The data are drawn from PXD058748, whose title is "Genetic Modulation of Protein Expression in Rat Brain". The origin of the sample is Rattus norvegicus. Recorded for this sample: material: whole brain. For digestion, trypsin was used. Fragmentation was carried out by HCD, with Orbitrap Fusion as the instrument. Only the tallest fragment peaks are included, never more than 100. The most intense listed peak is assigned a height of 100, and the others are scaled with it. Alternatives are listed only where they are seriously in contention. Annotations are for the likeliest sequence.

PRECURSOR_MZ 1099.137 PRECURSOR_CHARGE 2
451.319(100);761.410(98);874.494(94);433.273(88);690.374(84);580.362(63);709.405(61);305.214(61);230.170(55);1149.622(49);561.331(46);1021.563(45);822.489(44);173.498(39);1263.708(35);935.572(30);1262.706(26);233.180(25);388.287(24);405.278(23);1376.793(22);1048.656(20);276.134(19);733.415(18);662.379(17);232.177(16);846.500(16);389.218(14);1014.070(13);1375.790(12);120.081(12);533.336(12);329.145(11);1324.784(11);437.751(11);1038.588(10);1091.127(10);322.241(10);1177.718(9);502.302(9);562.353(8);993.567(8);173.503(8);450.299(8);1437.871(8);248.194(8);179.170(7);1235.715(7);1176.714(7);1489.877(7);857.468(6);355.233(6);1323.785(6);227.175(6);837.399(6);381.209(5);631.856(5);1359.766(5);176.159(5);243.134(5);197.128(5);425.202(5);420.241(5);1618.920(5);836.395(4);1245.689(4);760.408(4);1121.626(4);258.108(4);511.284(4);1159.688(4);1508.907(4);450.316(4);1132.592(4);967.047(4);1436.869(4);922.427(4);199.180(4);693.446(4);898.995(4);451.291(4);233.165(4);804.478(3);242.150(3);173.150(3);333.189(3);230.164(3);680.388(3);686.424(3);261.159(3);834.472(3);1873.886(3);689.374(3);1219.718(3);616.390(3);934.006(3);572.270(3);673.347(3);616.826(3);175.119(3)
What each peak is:
451.319 → y1
580.362 → y2
709.405 → y3
822.489 → y4
935.572 → y5
1048.656 → y6
1176.714 → y7
1323.785 → y8
1436.869 → y9
433.273 → b1
561.331 → b2
690.374 → b3
761.410 → b4
874.494 → b5
1021.563 → b6
1149.622 → b7
1262.706 → b8
1375.790 → b9
562.353 → y2-H2O
804.478 → y4-H2O
1159.688 → y7-NH3
673.347 → b3-NH3
857.468 → b5-NH3
1132.592 → b7-NH3
1245.689 → b8-NH3
405.278 → a1
533.336 → a2
662.379 → a3
733.415 → a4
846.500 → a5
993.567 → a6
1121.626 → a7
199.180 → int(LL-CO)
227.175 → int(LL)
233.165 → int(LF-CO)
242.150 → int(QL)
243.134 → int(IE)
258.108 → int(QE)
261.159 → int(LF)
276.134 → int(FQ)
329.145 → int(QEA)
355.233 → int(QLL)
389.218 → int(LFQ)
502.302 → int(LFQL)
120.081 → immonium F
305.214 → whole tag
1177.718 → y7 isotope
1263.708 → b8 isotope
Match: [TMTpro]-QQEALFQLLIEEK[TMTpro]
Conf.: 99%
Modifications: a TMTpro tag on the N-terminus and a TMTpro tag on K13 | Elemental formula: C88[13C]14H167N19[15N]4O29 | Calculated mass: 2196.2651 Da | Share of listed intensity explained: 74% | Organism: Rattus norvegicus | Neutral mass: 2196.259 Da | Order taken from the database: none